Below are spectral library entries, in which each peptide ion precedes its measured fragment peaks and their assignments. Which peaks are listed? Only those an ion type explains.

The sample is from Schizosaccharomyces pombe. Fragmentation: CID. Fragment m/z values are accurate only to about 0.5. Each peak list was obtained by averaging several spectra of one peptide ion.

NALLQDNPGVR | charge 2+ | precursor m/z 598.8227
(1022.50,11%) = b10, (1011.60,16%) = y9, (1005.50,5%) = b10-NH3, (899.60,18%) = y8 13C, (898.40,91%) = y8, (786.40,17%) = y7 13C, (785.40,100%) = y7, (770.40,4%) = b7 13C, (769.50,15%) = b7, (768.50,6%) = y7-NH3
(767.50,5%) = y7-H2O, (752.30,14%) = b7-NH3, (751.40,6%) = b7-H2O, (658.30,9%) = y6 13C, (657.30,44%) = y6, (655.20,10%) = b6, (589.50,55%) = parent-H2O^2, (542.40,30%) = y5, (540.30,9%) = b5, (523.40,5%) = b5-NH3
(506.30,31%) = y9^2, (429.30,5%) = y4 13C, (428.20,43%) = y4, (412.30,24%) = b4, (299.10,50%) = b3, (281.10,6%) = b3-H2O
Reliability: almost certain

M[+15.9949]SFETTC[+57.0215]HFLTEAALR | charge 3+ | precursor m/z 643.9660
(920.40,10%) = y8, (892.10,24%) = y15^2, (883.20,10%) = y15-H2O^2, (848.70,100%) = y14^2, (786.60,6%) = b13^2, (775.00,68%) = y13^2, (773.50,19%) = y7, (710.60,56%) = y12^2, (686.50,6%) = b11^2, (677.50,9%) = b11-H2O^2
(661.40,13%) = y6 13C, (660.30,61%) = y6, (609.20,15%) = y10^2, (594.20,5%) = b5-H2O, (579.50,8%) = b9^2, (570.50,10%) = b9-H2O^2, (560.50,7%) = y5 13C, (559.40,19%) = y5, (529.50,10%) = y9^2, (511.30,5%) = b4
(430.40,17%) = y4, (382.20,10%) = b3, (359.30,6%) = y3, (235.10,7%) = b2
Reliability: almost certain